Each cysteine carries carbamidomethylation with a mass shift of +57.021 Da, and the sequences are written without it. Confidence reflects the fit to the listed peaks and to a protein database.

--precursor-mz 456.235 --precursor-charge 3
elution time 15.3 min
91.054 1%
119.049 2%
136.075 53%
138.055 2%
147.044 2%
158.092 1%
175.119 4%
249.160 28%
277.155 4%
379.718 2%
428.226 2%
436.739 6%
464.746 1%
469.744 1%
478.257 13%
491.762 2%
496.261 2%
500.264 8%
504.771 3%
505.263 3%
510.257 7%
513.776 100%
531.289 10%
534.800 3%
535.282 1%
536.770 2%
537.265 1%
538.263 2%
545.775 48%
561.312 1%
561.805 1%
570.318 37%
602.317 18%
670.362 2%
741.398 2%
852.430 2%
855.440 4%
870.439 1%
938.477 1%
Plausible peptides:
1. YLAM[+15.9949]NARPTASR, 99%
Calculated mass: 1365.6823 Da | Share of listed intensity explained: 90% | Backbone bonds with an ion: 7 of 11 | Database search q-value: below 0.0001 | Protein: Protein RETICULATA-RELATED 1, chloroplastic (KIW84_056920, A0A9D5ALS9) | Protein positions: 213-224 | Residues the ladder does not order: A6-R7, P8-S11
Matched peaks: 175.12 y(1), 531.29 y(5), 379.72 y(7)++, 436.74 y(8)++, 510.26 y(9)++, 545.78 y(10)++, 602.32 y(11)++, 277.16 b(2), 158.09 y(1)-NH3, 670.36 y(6)-NH3, 741.40 y(7)-NH3, 855.44 y(8)-NH3, 428.23 y(8)-NH3++, 478.26 y(9)-CH4SO++, 513.78 y(10)-CH4SO++, 536.77 y(10)-H2O++, 537.27 y(10)-NH3++, 570.32 y(11)-CH4SO++, 249.16 a(2), 136.08 imm Y

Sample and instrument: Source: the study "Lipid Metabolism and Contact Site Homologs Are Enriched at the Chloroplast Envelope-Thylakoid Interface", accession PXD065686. Sampled organism(s): Lathyrus oleraceus. Sample details: material: chloroplast membrane fraction; extract: sucrose gradient membrane fraction, in-gel tryptic digest. Proteins were proteolysed with trypsin. Measured on Orbitrap Eclipse.